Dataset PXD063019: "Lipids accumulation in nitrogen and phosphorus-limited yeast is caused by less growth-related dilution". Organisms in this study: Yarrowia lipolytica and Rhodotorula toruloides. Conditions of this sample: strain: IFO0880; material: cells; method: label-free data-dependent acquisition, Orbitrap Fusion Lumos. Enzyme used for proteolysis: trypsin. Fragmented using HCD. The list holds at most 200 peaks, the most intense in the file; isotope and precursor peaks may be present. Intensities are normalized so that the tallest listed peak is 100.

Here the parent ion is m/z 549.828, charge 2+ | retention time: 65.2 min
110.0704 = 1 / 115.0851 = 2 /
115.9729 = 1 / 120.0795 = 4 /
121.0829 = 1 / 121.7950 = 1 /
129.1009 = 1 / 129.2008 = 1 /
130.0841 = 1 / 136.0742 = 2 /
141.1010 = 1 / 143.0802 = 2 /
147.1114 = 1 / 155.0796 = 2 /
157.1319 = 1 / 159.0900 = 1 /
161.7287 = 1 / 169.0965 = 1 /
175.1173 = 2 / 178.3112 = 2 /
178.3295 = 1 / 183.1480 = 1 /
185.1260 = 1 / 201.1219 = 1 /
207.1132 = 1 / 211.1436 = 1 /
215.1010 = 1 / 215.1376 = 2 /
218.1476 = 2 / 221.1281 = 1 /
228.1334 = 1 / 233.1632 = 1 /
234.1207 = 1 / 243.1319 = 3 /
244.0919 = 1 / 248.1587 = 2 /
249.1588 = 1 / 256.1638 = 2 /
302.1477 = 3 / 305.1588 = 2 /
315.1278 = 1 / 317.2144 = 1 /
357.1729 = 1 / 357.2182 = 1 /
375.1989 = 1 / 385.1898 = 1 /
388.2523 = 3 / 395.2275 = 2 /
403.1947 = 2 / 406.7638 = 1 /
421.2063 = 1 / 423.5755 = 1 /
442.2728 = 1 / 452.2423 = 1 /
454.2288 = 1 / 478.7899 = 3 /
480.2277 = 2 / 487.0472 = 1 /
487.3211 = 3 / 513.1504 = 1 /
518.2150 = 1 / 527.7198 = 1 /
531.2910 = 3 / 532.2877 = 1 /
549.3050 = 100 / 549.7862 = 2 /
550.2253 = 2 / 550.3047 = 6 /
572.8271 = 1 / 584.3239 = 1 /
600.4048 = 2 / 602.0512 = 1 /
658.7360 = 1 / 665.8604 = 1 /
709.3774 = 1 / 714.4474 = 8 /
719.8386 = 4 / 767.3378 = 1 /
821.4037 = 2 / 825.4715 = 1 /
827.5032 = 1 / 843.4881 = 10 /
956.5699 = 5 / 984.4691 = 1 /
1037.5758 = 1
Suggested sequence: AALENLVAVAK
Match confidence: secure
Modifications: none | Chemical formula: C49H87N13O15 | Calculated monoisotopic mass: 1097.6445 Da | Intensity explained: 21% | Bond coverage: 9 of 10 | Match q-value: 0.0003 | Observed mass: 1097.641 Da | Order taken from the database: none
Matched peaks:
mz,ion
843.4881,y8
714.4474,y7
956.5699,y9
478.7899,y9²⁺
487.3211,y5
388.2523,y4
600.4048,y6
256.1638,b3
218.1476,y2
143.0802,b2
115.0851,a2
147.1114,y1
317.2144,y3
129.1009,y1-H2O
357.1729,int LEN
825.4715,y8-H2O
130.0841,y1-NH3
201.1219,y2-NH3